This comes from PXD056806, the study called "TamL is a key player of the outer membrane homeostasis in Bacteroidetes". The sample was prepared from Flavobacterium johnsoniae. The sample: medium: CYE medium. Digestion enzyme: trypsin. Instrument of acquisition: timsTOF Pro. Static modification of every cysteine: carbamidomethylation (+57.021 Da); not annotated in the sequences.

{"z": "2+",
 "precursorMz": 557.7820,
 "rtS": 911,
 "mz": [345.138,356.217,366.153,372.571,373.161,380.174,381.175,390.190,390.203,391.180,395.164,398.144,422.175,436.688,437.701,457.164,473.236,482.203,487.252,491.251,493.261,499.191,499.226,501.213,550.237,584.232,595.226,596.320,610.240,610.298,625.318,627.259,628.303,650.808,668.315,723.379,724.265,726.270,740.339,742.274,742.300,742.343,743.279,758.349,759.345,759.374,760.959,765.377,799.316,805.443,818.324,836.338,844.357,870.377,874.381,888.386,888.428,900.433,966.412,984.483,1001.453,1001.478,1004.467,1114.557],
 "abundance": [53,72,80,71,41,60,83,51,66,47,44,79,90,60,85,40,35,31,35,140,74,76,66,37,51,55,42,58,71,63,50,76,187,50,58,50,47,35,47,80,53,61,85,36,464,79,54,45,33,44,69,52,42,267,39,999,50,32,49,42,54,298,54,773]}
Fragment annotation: 345.14 int(TQD), 356.22 b3, 380.17 y6(2+), 390.20 y3, 473.24 y4-H2O, 487.25 b4, 491.25 y4, 610.30 y5-H2O, 628.30 y5, 759.35 y6, 870.38 y7-H2O, 888.39 y7, 1001.48 y8, 1114.56 precursor
Leading candidate: LIEMHTQDK
How sure: almost certain, 99%
Mods: none | Molecular formula: C47H79N13O16S | Theoretical neutral mass: 1113.5488 Da | Precursor mass error: +0.5 ppm | Share of listed intensity explained: 56% | Bonds covered: 6 of 8 | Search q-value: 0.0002 | Residues the ladder does not order: Q7-K9